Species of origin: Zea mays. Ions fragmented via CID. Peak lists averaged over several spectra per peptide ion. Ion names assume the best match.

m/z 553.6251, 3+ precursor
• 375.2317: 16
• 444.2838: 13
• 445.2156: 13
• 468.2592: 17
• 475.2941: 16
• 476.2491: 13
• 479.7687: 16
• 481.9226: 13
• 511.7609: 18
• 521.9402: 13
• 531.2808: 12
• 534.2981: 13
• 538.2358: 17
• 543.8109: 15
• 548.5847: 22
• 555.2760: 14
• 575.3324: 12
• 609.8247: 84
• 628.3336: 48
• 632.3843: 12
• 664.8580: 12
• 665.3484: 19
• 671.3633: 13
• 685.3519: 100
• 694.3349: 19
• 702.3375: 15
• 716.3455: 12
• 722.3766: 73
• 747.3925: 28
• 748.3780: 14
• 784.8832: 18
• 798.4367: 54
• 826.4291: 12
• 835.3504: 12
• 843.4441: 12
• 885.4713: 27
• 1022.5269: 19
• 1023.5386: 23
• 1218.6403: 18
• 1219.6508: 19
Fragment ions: 531.2808 -> y4, 628.3336 -> y5, 685.3519 -> y6, 798.4367 -> y7, 885.4713 -> y8, 1022.5269 -> y9, 511.7609 -> y9(2+), 1218.6403 -> y11, 609.8247 -> y11(2+), 722.3766 -> y13(2+), 481.9226 -> y13(3+), 534.2981 -> int(PVHSL), 1023.5386 -> y9 13C, 1219.6508 -> y11 13C
Matches:
1. TNPQPVHSLGPENIR | 0.99
Modified residues: none
Formula: C71H115N23O23
Theoretical neutral mass: 1657.8536 Da
Matched intensity: 57%
Cleavages seen: 8 of 14